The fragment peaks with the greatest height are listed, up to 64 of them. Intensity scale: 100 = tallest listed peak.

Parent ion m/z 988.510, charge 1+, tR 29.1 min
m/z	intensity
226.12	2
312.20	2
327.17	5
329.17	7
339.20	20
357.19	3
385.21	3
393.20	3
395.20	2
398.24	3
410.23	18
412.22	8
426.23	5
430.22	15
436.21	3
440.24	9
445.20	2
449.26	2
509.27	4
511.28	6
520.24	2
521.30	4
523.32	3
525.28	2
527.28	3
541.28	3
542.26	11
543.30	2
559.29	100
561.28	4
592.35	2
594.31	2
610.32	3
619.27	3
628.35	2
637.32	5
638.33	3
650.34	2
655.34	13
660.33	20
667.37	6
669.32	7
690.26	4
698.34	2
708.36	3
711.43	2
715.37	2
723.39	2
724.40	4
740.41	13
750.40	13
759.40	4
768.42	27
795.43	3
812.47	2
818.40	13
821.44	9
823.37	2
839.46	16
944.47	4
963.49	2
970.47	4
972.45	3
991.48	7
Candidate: TQVTPQIAM (99%)
Modified residues: none
Formula: C42H73N11O14S
Intensity explained: 70%
Backbone bonds with an ion: 7 of 8
Protein match: Arginine/serine-rich coiled-coil protein 2 (RSRC2, Q7L4I2)
Protein positions: 287-295
Order not shown by the fragments: T1-Q2
Matched peaks: y5 at 559.29; y6 at 660.33; y7 at 759.40; b3 at 329.17; b4 at 430.22; b5 at 527.28; b6 at 655.34; b7 at 768.42; b8 at 839.46; y4-NH3 at 445.20; y5-NH3 at 542.26; b4-H2O at 412.22; b5-H2O at 509.27; b6-H2O at 637.32; b7-H2O at 750.40; b8-H2O at 821.44; a7 at 740.41; internal PQ at 226.12; internal TPQ at 327.17; internal PQI at 339.20; internal PQIA at 410.23; internal QVTP at 426.23; internal TPQI at 440.24

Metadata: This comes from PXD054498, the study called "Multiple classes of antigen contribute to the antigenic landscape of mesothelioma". The sample analysed here came from Homo sapiens. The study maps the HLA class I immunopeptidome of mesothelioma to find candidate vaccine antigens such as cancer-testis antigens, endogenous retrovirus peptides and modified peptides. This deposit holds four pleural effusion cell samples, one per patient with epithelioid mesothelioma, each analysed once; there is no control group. Recorded for this sample: material: pleural effusion cells; clinical group: epithelioid malignant pleural mesothelioma; extract: HLA class I peptides (W6/32 immunoprecipitation). Note that the peptides were measured with no protease digestion. Tandem mass spectra were obtained on Bruker Daltonics timsTOF series.